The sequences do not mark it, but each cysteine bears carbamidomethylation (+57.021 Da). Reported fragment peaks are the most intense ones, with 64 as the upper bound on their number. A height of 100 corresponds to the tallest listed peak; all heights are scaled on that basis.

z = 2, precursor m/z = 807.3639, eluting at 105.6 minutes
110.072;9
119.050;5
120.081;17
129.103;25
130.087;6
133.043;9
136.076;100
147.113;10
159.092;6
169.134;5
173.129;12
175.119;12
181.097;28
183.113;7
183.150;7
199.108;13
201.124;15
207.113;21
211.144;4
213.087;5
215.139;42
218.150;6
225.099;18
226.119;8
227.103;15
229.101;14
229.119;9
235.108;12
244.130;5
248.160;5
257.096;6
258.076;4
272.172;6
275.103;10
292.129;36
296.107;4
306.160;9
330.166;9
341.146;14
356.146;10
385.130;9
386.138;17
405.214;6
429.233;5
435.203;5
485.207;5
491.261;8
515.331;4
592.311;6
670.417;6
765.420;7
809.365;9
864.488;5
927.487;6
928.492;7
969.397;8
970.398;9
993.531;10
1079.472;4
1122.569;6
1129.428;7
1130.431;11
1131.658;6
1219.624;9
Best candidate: YQLMCYYTSWAK - confident
Chemical formula: C75H104N16O20S2 | Cleavages seen: 6 of 11 | Observed mass: 1612.713 Da | Specificity: one end was not made by the enzyme | Stretches of unproven order: Y1-Q2, M4-Y7, S9-W10
Identified fragments:
110.072;9 (unassigned)
119.050;5 (unassigned)
120.081;17 (unassigned)
129.103;25 (y1-H2O)
130.087;6 (y1-NH3)
133.043;9 (C(cam) immonium)
136.076;100 (Y immonium)
147.113;10 (y1)
159.092;6 (W immonium)
169.134;5 (unassigned)
173.129;12 (unassigned)
175.119;12 (unassigned)
181.097;28 (unassigned)
183.113;7 (unassigned)
183.150;7 (unassigned)
199.108;13 (unassigned)
201.124;15 (y2-NH3)
207.113;21 (unassigned)
211.144;4 (unassigned)
213.087;5 (unassigned)
215.139;42 (unassigned)
218.150;6 (y2)
225.099;18 (unassigned)
226.119;8 (unassigned)
227.103;15 (unassigned)
229.101;14 (unassigned)
229.119;9 (unassigned)
235.108;12 (unassigned)
244.130;5 (unassigned)
248.160;5 (unassigned)
257.096;6 (unassigned)
258.076;4 (unassigned)
272.172;6 (unassigned)
275.103;10 (b2-NH3)
292.129;36 (b2)
296.107;4 (unassigned)
306.160;9 (unassigned)
330.166;9 (unassigned)
341.146;14 (unassigned)
356.146;10 (unassigned)
385.130;9 (unassigned)
386.138;17 (unassigned)
405.214;6 (b3)
429.233;5 (unassigned)
435.203;5 (unassigned)
485.207;5 (unassigned)
491.261;8 (y4)
515.331;4 (unassigned)
592.311;6 (y5)
670.417;6 (unassigned)
765.420;7 (unassigned)
809.365;9 (unassigned)
864.488;5 (unassigned)
927.487;6 (unassigned)
928.492;7 (unassigned)
969.397;8 (unassigned)
970.398;9 (unassigned)
993.531;10 (unassigned)
1079.472;4 (unassigned)
1122.569;6 (unassigned)
1129.428;7 (unassigned)
1130.431;11 (unassigned)
1131.658;6 (unassigned)
1219.624;9 (unassigned)

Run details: The specimen is from Mus musculus. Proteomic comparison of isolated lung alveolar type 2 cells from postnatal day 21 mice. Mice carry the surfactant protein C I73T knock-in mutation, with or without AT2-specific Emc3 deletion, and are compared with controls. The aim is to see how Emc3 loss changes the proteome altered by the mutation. Sample conditions: strain: C57BL/6J; material: isolated lung alveolar type 2 cells; genotype: wild type (WT/CreERT). Protein cleavage by trypsin. How were the spectra acquired? On Q Exactive HF, using HCD.